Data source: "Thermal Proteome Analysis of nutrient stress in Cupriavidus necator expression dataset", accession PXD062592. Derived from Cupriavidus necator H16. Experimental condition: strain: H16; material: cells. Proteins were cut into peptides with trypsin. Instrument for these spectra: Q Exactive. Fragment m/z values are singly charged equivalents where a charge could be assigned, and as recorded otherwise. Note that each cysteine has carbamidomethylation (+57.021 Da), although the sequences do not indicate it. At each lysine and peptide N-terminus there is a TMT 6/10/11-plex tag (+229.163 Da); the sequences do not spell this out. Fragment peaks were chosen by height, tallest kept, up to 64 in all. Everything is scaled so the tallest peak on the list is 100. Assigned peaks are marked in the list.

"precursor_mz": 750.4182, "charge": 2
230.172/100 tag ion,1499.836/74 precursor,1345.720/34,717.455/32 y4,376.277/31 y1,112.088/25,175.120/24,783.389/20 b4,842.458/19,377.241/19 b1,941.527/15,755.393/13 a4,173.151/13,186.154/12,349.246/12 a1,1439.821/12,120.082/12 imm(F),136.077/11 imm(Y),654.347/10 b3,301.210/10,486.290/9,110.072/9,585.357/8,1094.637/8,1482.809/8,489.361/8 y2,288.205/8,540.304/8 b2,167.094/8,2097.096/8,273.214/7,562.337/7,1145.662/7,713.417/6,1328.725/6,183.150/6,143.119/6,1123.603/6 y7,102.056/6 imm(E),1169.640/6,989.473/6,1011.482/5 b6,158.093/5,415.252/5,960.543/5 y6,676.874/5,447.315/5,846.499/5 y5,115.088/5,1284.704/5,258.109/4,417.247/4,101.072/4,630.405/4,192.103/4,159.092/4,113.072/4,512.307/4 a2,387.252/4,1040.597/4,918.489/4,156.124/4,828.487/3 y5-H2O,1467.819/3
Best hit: FYNEPMLK, 99%
Modified residues: only the fixed ones; Precursor error: -2.7 ppm; Bonds covered: 6 of 7; Measured neutral mass: 1498.822 Da; Stretches of unproven order: P5-M6